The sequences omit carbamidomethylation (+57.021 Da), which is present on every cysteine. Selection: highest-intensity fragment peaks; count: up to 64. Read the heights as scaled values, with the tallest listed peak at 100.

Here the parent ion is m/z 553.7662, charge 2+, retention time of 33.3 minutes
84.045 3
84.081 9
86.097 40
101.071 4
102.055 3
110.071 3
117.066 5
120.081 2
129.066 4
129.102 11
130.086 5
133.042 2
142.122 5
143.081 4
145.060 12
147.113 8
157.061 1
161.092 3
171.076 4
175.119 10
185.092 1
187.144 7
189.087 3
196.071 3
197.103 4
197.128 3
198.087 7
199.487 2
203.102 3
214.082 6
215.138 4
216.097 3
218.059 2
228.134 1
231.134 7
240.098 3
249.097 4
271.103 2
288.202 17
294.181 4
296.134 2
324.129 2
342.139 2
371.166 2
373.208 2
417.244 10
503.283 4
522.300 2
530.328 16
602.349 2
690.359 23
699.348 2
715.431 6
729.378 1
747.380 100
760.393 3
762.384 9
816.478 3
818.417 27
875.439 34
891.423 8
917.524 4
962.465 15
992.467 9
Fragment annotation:
747.380: y6
86.097: Imm-L/I
875.439: y8
818.417: y7
690.359: y5
288.202: y2
530.328: y4
962.465: y9
145.060: b2
175.119: y1
417.244: y3
198.087: SGA-H2O internal
214.082: b3-H2O
117.066: a2
101.071: GA-CO internal
129.066: GA internal
216.097: SGA internal
84.045: Imm-E-H2O
102.055: Imm-E
133.042: Imm-C(cam)
271.103: b4-H2O
218.059: GC internal
342.139: b5-H2O
Candidate: GSSGAGCLELR (99%)
Formula: C43H75N15O17S
Organism: Schistosoma mansoni
Neutral mass: 1105.518 Da
Stretches of unproven order: G1-S2

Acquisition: In terms of species, the sample is from Schistosoma mansoni. Sample details: material: esophageal fragment of adult worm; time: adult, 45 days after mouse infection. The peptides result from digestion with trypsin. Note that the instrument was Q Exactive HF.